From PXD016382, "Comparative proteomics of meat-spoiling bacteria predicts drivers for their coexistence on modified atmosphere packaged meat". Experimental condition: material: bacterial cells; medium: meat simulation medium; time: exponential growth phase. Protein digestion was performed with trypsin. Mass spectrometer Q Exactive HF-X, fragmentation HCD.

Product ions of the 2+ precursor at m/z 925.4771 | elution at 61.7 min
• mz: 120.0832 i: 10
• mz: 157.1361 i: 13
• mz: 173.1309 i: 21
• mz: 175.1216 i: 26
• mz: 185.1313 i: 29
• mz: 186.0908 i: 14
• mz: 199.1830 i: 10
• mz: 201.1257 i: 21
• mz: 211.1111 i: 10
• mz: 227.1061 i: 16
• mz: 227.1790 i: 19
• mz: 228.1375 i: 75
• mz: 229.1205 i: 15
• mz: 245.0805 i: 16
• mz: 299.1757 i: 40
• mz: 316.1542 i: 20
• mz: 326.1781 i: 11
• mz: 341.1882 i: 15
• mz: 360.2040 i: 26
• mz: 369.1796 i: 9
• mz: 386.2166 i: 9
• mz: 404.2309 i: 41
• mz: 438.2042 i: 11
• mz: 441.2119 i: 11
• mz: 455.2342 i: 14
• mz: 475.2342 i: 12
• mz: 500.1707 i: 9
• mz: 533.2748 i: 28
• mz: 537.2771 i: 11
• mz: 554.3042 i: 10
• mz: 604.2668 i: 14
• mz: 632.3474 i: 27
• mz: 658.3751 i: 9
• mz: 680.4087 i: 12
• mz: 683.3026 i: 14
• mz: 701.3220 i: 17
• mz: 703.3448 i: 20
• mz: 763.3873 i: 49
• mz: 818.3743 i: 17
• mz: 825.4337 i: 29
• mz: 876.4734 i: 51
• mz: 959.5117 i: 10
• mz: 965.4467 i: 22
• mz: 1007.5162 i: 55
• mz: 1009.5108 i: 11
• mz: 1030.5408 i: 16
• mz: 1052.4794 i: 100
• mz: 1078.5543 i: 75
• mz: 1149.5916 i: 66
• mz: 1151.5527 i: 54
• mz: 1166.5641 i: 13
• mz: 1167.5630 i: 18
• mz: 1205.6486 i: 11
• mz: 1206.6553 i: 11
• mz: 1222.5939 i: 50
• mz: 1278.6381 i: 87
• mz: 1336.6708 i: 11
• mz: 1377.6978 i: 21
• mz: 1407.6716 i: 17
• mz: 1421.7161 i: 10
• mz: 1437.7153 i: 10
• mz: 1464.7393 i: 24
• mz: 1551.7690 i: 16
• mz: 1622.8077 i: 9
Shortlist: {"LNASSVEAAMLMVEGTAR": "99%"}
Modifications: none; Chemical formula: C76H132N22O27S2; Calculated monoisotopic mass: 1848.9074 Da; Error: +17.4 ppm; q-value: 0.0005; Source protein: Large ribosomal subunit protein uL11 (rplK, A0A1D2L494); Residues: 116-133; Precursor neutral mass: 1848.940 Da; Cleavage: one end was not made by the enzyme
Fragment assignments:
175.1216: y1
404.2309: y4
533.2748: y5
632.3474: y6
763.3873: y7
876.4734: y8
1007.5162: y9
1078.5543: y10
1149.5916: y11
1278.6381: y12
1377.6978: y13
1464.7393: y14
1551.7690: y15
1622.8077: y16
228.1375: b2
299.1757: b3
386.2166: y4-H2O
211.1111: b2-NH3
369.1796: b4-NH3
455.2342: b5-H2O
554.3042: b6-H2O
186.0908: internal-NA
201.1257: internal-VE-CO
229.1205: internal-VE
316.1542: internal-SVE